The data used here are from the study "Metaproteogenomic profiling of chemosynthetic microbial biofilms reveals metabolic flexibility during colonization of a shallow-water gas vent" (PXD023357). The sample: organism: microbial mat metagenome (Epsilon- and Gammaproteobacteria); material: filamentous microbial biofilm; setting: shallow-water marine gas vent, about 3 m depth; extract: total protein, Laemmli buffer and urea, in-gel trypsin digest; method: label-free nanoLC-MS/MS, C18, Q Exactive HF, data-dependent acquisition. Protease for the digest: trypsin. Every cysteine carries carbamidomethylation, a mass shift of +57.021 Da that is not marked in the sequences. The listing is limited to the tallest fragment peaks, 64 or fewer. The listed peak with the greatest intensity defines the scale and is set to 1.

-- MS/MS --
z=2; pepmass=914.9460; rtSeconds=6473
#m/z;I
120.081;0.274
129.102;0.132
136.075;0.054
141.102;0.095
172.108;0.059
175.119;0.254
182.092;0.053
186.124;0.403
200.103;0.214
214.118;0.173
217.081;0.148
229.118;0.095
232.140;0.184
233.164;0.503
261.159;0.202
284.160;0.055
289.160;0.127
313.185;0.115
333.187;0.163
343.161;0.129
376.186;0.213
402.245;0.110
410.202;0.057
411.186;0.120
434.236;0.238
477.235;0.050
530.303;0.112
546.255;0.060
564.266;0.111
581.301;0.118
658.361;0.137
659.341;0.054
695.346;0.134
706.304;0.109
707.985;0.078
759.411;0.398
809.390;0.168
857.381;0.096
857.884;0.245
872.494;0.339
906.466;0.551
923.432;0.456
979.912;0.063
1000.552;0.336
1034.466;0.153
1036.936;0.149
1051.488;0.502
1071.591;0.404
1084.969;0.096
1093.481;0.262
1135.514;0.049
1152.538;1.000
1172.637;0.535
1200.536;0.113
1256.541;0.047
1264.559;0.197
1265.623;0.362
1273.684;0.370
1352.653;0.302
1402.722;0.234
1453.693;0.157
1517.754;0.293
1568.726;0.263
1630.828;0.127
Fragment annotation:
* 175.119 = y1 +R
* 232.140 = y2 +G
* 333.187 = y3 +T
* 434.236 = y4 +T
* 581.301 = y5 +F
* 695.346 = y6 +N
* 809.390 = y7 +N
* 923.432 = y8 +N
* 1051.488 = y9 +Q
* 1152.538 = y10 +T
* 1265.623 = y11 +L
* 1352.653 = y12 +S
* 1453.693 = y13 +T
* 1568.726 = y14 +D
* 261.159 = b2 +FL
* 376.186 = b3 +D
* 477.235 = b4 +T
* 564.266 = b5 +S
* 1034.466 = y9-NH3
* 1135.514 = y10-NH3
* 546.255 = b5-H2O
* 659.341 = b6-H2O
* 233.164 = a2
* 217.081 = internal-DT
* 229.118 = internal-LD
* 120.081 = F immonium
Putative peptide: FLDTSLTQNNNFTTGR (secure)
Calculated monoisotopic mass: 1827.8751 Da
Mass error: +1.3 ppm
Bond coverage: 14 of 15
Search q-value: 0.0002
Observed mass: 1827.877 Da
Stretches of unproven order: F1-L2